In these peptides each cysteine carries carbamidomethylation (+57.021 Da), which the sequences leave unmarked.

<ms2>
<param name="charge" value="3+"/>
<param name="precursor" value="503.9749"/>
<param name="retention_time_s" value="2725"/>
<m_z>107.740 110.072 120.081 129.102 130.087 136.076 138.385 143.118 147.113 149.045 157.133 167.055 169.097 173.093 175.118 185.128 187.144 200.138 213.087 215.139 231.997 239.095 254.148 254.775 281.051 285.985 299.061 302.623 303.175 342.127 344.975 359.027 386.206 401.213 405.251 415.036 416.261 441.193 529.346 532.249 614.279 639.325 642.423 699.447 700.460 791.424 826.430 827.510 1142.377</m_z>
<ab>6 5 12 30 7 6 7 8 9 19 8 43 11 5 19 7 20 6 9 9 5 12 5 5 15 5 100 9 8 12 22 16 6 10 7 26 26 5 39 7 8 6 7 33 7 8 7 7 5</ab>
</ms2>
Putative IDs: {"QKELLAQGIILQR": "99%"}
Modified residues: none | Mass error: -0.7 ppm | Explained intensity: 23% | Bonds covered: 8 of 12 | Protein match: Eukaryotic translation initiation factor 3 subunit C (NIP1, A0A1L9UYV2) | Position in protein: 571-583
Fragment annotation: y1+ 175.118; y2+ 303.175; y3+ 416.261; y4+ 529.346; y5+ 642.423; y6+ 699.447; y7+ 827.510; b3+ 386.206; b2-H2O++ 120.081

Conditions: The sample originates from Aspergillus brasiliensis CBS 101740. Sample conditions: strain: CBS 101740; material: conidia; treatment: pulsed light; dose: 1.24 J/cm2. Enzyme: trypsin. Spectra were acquired on Q Exactive HF.